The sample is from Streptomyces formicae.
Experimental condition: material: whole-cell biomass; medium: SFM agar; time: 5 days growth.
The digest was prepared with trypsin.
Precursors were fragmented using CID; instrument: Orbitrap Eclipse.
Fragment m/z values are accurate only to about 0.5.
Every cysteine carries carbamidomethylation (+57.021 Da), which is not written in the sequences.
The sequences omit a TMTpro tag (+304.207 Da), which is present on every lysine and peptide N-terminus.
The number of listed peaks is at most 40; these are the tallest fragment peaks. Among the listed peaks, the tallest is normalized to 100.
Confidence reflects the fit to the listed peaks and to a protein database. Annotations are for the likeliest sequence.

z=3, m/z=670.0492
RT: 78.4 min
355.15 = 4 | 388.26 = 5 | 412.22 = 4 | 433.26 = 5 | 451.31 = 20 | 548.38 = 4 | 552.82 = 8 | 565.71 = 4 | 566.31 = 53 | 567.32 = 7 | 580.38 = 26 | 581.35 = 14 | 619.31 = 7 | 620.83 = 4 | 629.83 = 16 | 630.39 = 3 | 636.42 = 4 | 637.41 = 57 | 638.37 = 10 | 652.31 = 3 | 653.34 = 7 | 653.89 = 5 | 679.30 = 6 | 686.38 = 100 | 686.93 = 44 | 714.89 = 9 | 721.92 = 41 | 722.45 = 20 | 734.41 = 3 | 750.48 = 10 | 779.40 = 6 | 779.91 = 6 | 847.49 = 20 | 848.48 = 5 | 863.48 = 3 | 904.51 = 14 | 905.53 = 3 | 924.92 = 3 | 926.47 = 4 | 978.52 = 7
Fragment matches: 451.31 (y1 +K); 566.31 (y2 +D); 637.41 (y3 +A); 750.48 (y4 +L); 552.82 (y7^2 +PEQ); 714.89 (y11^2); 580.38 (b2 +QF); 734.41 (b4 +PG); 847.49 (b5 +L); 904.51 (b6 +G); 629.83 (b9^2 +PEQ); 686.38 (b10^2 +L); 721.92 (b11^2 +A); 548.38 (y2-H2O); 619.31 (y3-H2O); 620.83 (b9-H2O^2); 567.32 (y2 isotope); 638.37 (y3 isotope); 848.48 (b5 isotope); 905.53 (b6 isotope)
Proposed peptide: QFPGLGPEQLADK
Est. probability: 99%
Monoisotopic mass: 2007.1286 Da
Error: -1.4 ppm
From protein: Uncharacterized protein (KY5_5994, A0A291QHD9)
Residues: 121-133
Precursor neutral mass: 2007.126 Da
Order not fixed by the main ion series: Q1-F2, P3-G4, P7-Q9